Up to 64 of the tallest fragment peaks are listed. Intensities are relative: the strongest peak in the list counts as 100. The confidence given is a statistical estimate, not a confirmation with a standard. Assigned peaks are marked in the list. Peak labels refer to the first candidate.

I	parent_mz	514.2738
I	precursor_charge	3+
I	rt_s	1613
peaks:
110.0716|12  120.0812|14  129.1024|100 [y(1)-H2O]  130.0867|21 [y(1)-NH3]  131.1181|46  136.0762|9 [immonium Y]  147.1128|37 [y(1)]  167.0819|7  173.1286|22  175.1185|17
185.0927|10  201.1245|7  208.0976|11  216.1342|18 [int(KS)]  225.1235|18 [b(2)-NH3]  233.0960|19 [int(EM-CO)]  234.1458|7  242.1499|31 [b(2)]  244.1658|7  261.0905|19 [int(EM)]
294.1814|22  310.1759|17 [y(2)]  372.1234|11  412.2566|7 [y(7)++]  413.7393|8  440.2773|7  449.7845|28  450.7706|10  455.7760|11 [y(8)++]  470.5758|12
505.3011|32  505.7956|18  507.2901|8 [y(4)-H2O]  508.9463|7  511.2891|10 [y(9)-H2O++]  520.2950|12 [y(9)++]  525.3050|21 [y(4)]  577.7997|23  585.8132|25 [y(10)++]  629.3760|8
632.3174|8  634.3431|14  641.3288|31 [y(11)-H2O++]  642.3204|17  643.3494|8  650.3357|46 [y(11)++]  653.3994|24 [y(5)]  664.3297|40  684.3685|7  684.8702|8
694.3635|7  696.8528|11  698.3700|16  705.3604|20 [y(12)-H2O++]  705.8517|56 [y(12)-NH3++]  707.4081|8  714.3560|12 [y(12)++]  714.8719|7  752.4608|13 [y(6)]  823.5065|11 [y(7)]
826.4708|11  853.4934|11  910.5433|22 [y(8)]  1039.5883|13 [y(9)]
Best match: LQEMESAVKSKYK, probability 99%
PTMs: none
Elemental formula: C67H113N17O22S
Precursor mass error: +1.9 ppm
Explained intensity: 55%
Backbone bonds with an ion: 11 of 12
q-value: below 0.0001
Source protein: Myosin-9 (Myh9, Q8VDD5)
Residues: 1794-1806
Order taken from the database: S10-K11

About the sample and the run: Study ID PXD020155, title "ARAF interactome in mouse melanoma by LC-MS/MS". Species sampled: Mus musculus. Proteolysis was carried out with trypsin. MS2 spectra: HCD, acquired on Q Exactive HF-X.